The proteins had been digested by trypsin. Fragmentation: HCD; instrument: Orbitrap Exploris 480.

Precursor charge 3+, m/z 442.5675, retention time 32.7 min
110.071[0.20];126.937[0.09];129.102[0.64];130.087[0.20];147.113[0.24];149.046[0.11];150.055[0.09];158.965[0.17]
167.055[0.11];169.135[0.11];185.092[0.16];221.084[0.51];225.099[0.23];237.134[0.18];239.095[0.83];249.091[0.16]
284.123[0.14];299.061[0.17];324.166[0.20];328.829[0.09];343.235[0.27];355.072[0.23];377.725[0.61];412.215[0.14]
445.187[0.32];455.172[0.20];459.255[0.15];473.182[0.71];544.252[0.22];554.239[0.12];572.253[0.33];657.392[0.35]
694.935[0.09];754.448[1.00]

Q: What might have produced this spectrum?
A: TM(ox)SHVPGEKPVK
Chance of being right: 99%

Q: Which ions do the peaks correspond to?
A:
* 110.07 = imm(H)
* 129.10 = y1-H2O
* 130.09 = y1-NH3
* 147.11 = y1
* 185.09 = b2-CH4SO
* 225.10 = int(SH)
* 237.13 = int(HV)
* 249.09 = b2
* 284.12 = int(PGE)
* 324.17 = int(SHV)
* 343.24 = y3
* 377.73 = y7^2+
* 445.19 = a4
* 455.17 = b4-H2O
* 473.18 = b4
* 544.25 = a5
* 554.24 = b5-H2O
* 572.25 = b5
* 657.39 = y6
* 754.45 = y7

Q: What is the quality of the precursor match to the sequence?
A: The m/z calculates to 442.5676, so the error is -0.2 ppm.

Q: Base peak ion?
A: The ion y7 gives the peak at m/z 754.448; it corresponds to the last 7 residues (PGEKPVK), charge 1+.

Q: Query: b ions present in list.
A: b2, b4 and b5.